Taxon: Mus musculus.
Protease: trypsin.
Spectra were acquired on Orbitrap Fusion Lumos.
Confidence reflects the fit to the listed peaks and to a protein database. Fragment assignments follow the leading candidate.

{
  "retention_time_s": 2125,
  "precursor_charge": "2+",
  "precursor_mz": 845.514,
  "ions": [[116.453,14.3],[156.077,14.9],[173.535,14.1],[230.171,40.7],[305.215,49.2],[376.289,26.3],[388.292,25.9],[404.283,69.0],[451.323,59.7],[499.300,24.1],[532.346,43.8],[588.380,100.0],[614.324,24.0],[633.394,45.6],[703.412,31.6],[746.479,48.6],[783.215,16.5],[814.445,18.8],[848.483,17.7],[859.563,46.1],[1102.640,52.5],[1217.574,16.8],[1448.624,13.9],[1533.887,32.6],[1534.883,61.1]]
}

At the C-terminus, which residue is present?
Lysine (K)

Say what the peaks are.
451.323	y1 +K(+304.21)
588.380	y2 +H
703.412	y3 +D
404.283	b1 +(+304.21)-V
532.346	b2 +Q
633.394	b3 +T
746.479	b4 +L
859.563	b5 +L
1102.640	b7 +QD
814.445	y4-17
376.289	a1
305.215	cleaved tag

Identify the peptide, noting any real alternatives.
(+304.21)-VQTLLQDHK(+304.21) - very strong, 99%

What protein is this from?
Mitochondrial nicotinamide adenine dinucleotide transporter SLC25A51 (Slc25a51, Q5HZI9), residues 142 to 150.

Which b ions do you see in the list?
b1, b2, b3, b4, b5 and b7.

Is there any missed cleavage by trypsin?
Zero missed sites.

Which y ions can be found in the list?
y1, y2 and y3.